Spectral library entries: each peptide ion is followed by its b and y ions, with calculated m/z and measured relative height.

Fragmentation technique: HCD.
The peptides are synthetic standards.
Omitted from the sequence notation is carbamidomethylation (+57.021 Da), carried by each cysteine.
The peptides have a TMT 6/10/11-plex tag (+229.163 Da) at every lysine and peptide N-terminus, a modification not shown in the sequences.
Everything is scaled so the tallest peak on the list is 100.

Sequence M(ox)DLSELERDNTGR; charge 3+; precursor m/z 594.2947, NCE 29
175.119 22 = y1
359.683 33 = y6²⁺
447.231 33 = y4
480.746 67 = y8²⁺
492.233 22 = b2
562.258 11 = y5
645.326 100 = y11²⁺
667.827 44 = b9²⁺
702.839 22 = y12²⁺
803.883 22 = b12²⁺
821.391 33 = b5

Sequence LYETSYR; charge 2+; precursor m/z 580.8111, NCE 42
175.119 100 = y1
338.182 19 = y2
343.254 64 = b1
425.214 12 = y3
506.318 38 = b2
526.262 45 = y4
635.360 60 = b3
655.305 12 = y5
736.408 37 = b4
818.368 36 = y6
823.440 18 = b5

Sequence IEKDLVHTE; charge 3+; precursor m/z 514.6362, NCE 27
148.060 3 = y1
249.108 33 = y2
386.167 14 = y3
472.297 7 = b2
472.794 26 = b4²⁺
529.337 19 = b5²⁺
578.871 100 = b6²⁺
598.320 3 = y5
647.400 53 = b7²⁺

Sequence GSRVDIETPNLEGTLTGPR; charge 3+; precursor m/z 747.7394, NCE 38
175.119 12 = y1
265.666 19 = b3²⁺
272.172 7 = y2
287.192 2 = b1
315.200 2 = b4²⁺
329.193 11 = y3
372.714 100 = b5²⁺
374.224 4 = b2
429.256 5 = b6²⁺
430.241 10 = y4
493.777 25 = b7²⁺
543.325 7 = y5
544.301 12 = b8²⁺
592.827 3 = b9²⁺
628.336 3 = y12²⁺
629.393 2 = b4
644.373 4 = y6
649.849 28 = b10²⁺
701.394 40 = y7
706.391 6 = b11²⁺
744.420 21 = b5
770.912 5 = b12²⁺
799.423 4 = b13²⁺
830.437 25 = y8
849.947 1 = b14²⁺
857.504 4 = b6
943.521 14 = y9
986.547 11 = b7
1057.564 14 = y10
1087.594 5 = b8
1154.616 25 = y11
1255.664 6 = y12
1298.690 6 = b10
1384.707 3 = y13
1497.791 6 = y14
1612.818 1 = y15

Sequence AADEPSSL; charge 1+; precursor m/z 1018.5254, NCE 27
301.207 12 = b1
372.244 13 = b2
403.219 9 = y4
487.271 74 = b3
532.261 1 = y5
616.314 100 = b4
713.367 5 = b5
718.325 1 = y7
800.399 9 = b6
887.431 14 = b7

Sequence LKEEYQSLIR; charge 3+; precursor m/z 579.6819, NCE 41
175.119 100 = y1
288.203 10 = y2
343.254 33 = b1
401.287 11 = y3
415.281 8 = b3²⁺
479.802 34 = b4²⁺
488.319 9 = y4
561.334 30 = b5²⁺
616.378 10 = y5
625.363 40 = b6²⁺
668.879 35 = b7²⁺
697.896 11 = y9²⁺
725.421 7 = b8²⁺
779.441 15 = y6
781.963 13 = b9²⁺
908.484 6 = y7
1037.526 11 = y8

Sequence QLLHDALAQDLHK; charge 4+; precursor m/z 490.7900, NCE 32
257.171 97 = y2²⁺
313.713 65 = y3²⁺
358.229 19 = b1
361.232 28 = b4²⁺
371.226 3 = y4²⁺
376.276 100 = y1
418.745 65 = b5²⁺
435.256 4 = y5²⁺
454.264 80 = b6²⁺
459.588 26 = y10³⁺
470.774 26 = y6²⁺
471.313 49 = b2
510.806 41 = b7²⁺
513.335 67 = y2
527.316 20 = y7²⁺
534.977 6 = y12³⁺
546.324 30 = b8²⁺
562.835 32 = y8²⁺
584.397 81 = b3
610.353 16 = b9²⁺
620.348 55 = y9²⁺
626.419 13 = y3
667.867 90 = b10²⁺
688.878 26 = y10²⁺
721.456 6 = b4
724.409 9 = b11²⁺
741.446 13 = y4
836.483 4 = b5
869.504 6 = y5
940.541 9 = y6

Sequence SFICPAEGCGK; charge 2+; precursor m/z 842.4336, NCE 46
317.202 100 = b1
376.276 20 = y1
433.297 18 = y2
464.271 82 = b2
577.355 27 = b3
593.328 7 = y3
650.349 14 = y4
737.385 12 = b4
779.392 7 = y5
850.429 4 = y6
947.482 8 = y7
1107.512 3 = y8

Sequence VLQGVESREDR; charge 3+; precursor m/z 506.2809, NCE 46
175.119 100 = y1
288.148 2 = y4²⁺
290.146 21 = y2
329.239 54 = b1
331.664 23 = y5²⁺
396.186 1 = y6²⁺
419.188 11 = y3
442.323 40 = b2
445.720 1 = y7²⁺
538.260 2 = y9²⁺
549.827 2 = b8²⁺
570.381 23 = b3
594.802 8 = y10²⁺
614.348 3 = b9²⁺
627.403 33 = b4
662.322 2 = y5
671.862 3 = b10²⁺
726.471 5 = b5
791.364 6 = y6
855.514 2 = b6
1188.597 1 = y10

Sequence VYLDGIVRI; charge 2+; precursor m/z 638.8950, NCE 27
329.239 19 = b1
492.302 3 = b2
557.377 100 = y5
573.348 22 = b8²⁺
605.386 12 = b3
672.404 9 = y6
720.413 84 = b4
777.434 3 = b5
785.488 3 = y7
890.518 6 = b6
948.551 12 = y8
989.587 6 = b7

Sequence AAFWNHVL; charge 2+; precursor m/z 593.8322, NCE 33
231.170 5 = y2
301.207 3 = b1
368.229 8 = y3
372.244 6 = b2
478.751 100 = b6²⁺
482.272 1 = y4
519.313 20 = b3
528.285 19 = b7²⁺
705.392 18 = b4
819.435 95 = b5
956.494 4 = b6

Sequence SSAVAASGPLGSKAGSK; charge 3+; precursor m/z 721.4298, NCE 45
317.202 40 = b1
376.276 17 = y1
404.234 53 = b2
463.308 13 = y2
474.816 6 = y5²⁺
475.271 100 = b3
518.332 4 = y6²⁺
520.329 33 = y3
546.843 14 = y7²⁺
574.340 83 = b4
591.366 36 = y4
645.377 66 = b5
651.911 7 = y9²⁺
680.422 6 = y10²⁺
716.414 35 = b6
723.938 5 = y11²⁺
759.456 3 = y12²⁺
786.461 3 = b13²⁺
794.975 3 = y13²⁺
803.446 17 = b7
860.468 19 = b8
948.624 4 = y5
1035.656 2 = y6
1070.604 2 = b10
1092.678 7 = y7
1127.626 2 = b11
1302.815 3 = y9
1359.836 3 = y10

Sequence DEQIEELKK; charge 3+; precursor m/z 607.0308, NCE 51
345.197 97 = b1
367.270 1 = y2²⁺
376.276 48 = y1
423.812 2 = y3²⁺
474.240 88 = b2
602.298 100 = b3
715.382 23 = b4
733.534 3 = y2
844.425 26 = b5
846.618 1 = y3
973.468 14 = b6
1086.552 2 = b7